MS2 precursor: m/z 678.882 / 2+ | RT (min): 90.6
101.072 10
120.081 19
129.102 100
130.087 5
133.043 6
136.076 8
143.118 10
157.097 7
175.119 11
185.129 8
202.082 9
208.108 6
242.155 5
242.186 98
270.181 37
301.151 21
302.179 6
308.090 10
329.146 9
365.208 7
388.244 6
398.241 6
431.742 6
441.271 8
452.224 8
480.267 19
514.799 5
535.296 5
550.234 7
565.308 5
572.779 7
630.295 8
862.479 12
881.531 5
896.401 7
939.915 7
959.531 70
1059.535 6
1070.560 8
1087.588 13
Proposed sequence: [Carbamidomethyl]-VLQPPSILYGGR (0.80)
Observed mass: 1355.749 Da
Peak identities: 129.102: a1, 242.186: a2, 959.531: y9, 270.181: b2, 480.267: y9++, 1087.588: y10, 862.479: y8, 175.119: y1, 101.072: imm(Q), 1070.560: y10-NH3, 136.076: imm(Y), 452.224: y4, 157.097: b1, 398.241: b3, 431.742: y8++, 535.296: y10-H2O++, 565.308: y5

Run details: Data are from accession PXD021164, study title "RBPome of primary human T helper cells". Sample from Homo sapiens. Sample conditions: material: CD4+ T helper cells (TH0 culture); treatment: UV crosslinking; extract: oligo-dT RNA interactome capture eluate, RNase treated. The peptides come from proteins digested with trypsin. Acquisition details: instrument Q Exactive HF, fragmentation HCD.